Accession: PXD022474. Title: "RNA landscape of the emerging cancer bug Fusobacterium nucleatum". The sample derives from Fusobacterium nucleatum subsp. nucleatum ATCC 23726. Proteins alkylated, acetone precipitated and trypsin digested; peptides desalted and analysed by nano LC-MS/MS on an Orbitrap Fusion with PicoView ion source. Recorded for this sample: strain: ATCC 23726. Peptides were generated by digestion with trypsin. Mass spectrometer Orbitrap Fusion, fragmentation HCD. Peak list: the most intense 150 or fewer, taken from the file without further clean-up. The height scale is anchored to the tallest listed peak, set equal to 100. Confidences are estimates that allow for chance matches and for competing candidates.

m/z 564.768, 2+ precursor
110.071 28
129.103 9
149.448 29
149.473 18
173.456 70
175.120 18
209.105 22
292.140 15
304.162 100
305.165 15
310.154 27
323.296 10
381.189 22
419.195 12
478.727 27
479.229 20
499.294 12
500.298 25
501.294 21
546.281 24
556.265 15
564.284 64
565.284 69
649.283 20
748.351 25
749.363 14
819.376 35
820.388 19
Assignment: ATHAVTEN[Deamidated]ER - firm, 99%
PTMs: deamidation on N8; Molecular formula: C45H73N15O19; Monoisotopic mass: 1127.5207 Da; Cleavages seen: 7 of 9; Taxon: Fusobacterium nucleatum; Residues whose order the peaks leave open: A1-T2, T6-E7
Identified fragments: 304.162: y2, 819.376: y7, 110.071: H immonium, 310.154: b3, 478.727: y8^2+, 748.351: y6, 381.189: b4, 209.105: internal HA, 649.283: y5, 479.229: y8^2+ M+1, 175.120: y1, 305.165: y2 M+1, 292.140: b3-H2O, 556.265: p-NH3^2+, 419.195: y3